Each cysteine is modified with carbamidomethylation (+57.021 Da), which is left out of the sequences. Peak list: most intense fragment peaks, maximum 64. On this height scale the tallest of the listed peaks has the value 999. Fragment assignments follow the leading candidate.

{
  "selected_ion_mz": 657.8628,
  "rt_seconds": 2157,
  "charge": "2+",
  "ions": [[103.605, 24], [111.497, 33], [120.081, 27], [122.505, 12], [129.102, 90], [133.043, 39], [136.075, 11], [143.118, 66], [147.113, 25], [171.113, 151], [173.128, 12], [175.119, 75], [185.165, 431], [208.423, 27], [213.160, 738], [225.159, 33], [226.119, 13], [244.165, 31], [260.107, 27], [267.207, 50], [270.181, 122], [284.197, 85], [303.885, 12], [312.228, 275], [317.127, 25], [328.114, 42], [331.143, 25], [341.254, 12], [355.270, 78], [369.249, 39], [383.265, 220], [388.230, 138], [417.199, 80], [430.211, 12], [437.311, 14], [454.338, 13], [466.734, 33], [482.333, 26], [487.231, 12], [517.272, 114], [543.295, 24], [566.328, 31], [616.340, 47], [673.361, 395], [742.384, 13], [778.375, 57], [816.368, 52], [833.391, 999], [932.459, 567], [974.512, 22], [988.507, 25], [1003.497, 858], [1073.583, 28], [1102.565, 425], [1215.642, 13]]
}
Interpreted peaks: y_1 +R at 175.119, y_4 +GGV at 388.230, y_5 +E at 517.272, y_6 +V at 616.340, y_7 +G at 673.361, y_8 +C at 833.391, y_8 2+ at 417.199, y_9 +V at 932.459, y_9 2+ at 466.734, y_10 +A at 1003.497, y_11 +V at 1102.565, y_12 +L at 1215.642, b_2 +VL at 213.160, b_3 +V at 312.228, b_4 +A at 383.265, b_5 +V at 482.333, y_8-NH3 at 816.368, a_2 at 185.165, a_4 at 355.270, a_5 at 454.338, VA-CO internal at 143.118, VA internal at 171.113, VC internal at 260.107, VAV internal at 270.181, LVA internal at 284.197, VCG internal at 317.127, AVC internal at 331.143, VAVC internal at 430.211, imm(C(cam)) at 133.043
Possible peptides:
1. VLVAVCGVEGGVR 99%
Calculated mass: 1313.7126 Da
Precursor error: -1.1 ppm
Matched intensity: 89%
Observed mass: 1313.711 Da

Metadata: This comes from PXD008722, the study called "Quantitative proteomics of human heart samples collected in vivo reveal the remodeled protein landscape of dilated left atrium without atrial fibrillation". The biological material was derived from Homo sapiens. Conditions of this sample: material: right atrium biopsy; clinical group: mitral valve regurgitation; fraction: 8. Protease for the digest: trypsin. Run on Q Exactive, fragmented with HCD.